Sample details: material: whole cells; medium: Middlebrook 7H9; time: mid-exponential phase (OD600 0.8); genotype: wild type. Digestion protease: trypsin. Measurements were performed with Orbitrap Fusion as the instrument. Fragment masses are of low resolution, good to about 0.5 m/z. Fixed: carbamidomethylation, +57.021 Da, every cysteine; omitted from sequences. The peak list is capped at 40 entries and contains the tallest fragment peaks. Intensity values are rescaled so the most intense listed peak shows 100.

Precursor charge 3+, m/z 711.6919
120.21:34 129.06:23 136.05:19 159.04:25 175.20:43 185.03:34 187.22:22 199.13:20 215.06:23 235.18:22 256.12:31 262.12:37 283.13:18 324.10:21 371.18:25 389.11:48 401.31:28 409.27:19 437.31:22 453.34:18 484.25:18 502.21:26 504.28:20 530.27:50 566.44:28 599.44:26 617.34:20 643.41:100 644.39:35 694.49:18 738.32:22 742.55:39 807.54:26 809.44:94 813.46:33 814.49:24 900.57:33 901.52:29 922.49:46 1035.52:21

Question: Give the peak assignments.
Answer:
ion	m/z
Imm-F	120.21
y1	175.20
b2	262.12
y3	401.31
b4-H2O	502.21
y4	530.27
b10(2+)	617.34
y5	643.41
y5+i	644.39
y12-H2O(2+)	694.49
y6	742.55
y14(2+)	807.54
y7	813.46
y8	900.57

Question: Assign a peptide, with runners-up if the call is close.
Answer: FNEEHADKDFSAVIELLR
Match confidence: secure
Not ruled out: none found

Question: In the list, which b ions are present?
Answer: b2 and b10.

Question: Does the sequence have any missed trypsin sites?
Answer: 1, C-terminal to K8.

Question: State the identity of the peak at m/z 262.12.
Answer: At m/z 262.12: b2, corresponding to the first 2 residues (FN), charge 1+.

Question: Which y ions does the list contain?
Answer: y1, y3, y4, y5, y6, y7, y8 and y14.